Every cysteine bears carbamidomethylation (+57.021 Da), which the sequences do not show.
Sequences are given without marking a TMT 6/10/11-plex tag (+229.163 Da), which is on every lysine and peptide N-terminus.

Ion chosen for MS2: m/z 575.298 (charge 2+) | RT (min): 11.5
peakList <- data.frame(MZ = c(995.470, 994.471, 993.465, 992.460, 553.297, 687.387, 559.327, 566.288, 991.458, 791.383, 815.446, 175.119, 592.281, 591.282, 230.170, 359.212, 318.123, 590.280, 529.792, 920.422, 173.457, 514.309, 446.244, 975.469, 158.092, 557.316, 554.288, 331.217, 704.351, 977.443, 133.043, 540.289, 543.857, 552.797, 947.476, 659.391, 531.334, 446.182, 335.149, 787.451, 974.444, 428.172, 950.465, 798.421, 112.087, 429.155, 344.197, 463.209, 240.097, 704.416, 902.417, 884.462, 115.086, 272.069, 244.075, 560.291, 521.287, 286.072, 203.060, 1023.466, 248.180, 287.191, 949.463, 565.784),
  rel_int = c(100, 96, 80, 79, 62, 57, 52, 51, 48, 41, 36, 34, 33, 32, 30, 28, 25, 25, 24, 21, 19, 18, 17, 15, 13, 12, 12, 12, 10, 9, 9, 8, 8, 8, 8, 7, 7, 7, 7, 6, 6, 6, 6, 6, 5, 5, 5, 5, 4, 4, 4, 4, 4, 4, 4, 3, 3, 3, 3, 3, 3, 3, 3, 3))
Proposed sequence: ESLQQCR - 0.99
Molecular formula: C43[13C]4H81N14[15N]O16S
Calculated monoisotopic mass: 1148.5811 Da
Bond coverage: 6 of 6
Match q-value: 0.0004
Protein match: Sperm-associated microtubule inner protein 4 (SPMIP4, Q8N865)
Stretches of unproven order: none
Matched peaks: imm R-NH3 = 112.09 | imm C(cam) = 133.04 | y1-NH3 = 158.09 | y1 = 175.12 | tag ion = 230.17 | y2-NH3 = 318.12 | a1 = 331.22 | y2 = 335.15 | b1 = 359.21 | y3-NH3 = 446.18 | b2 = 446.24 | y3 = 463.21 | a3 = 531.33 | b3 = 559.33 | p-H2O²⁺ = 566.29 | a4 = 659.39 | b4 = 687.39 | y5 = 704.35 | a5 = 787.45 | y6 = 791.38 | b5-NH3 = 798.42 | b5 = 815.45 | a6 = 947.48 | b6 = 975.47

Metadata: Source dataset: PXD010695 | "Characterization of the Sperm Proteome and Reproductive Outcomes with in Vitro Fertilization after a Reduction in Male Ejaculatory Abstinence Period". This sample is of Homo sapiens origin. Conditions of this sample: material: sperm from semen; clinical group: normal. Digestion enzyme: trypsin. Fragmentation by HCD; spectra measured on Orbitrap Fusion.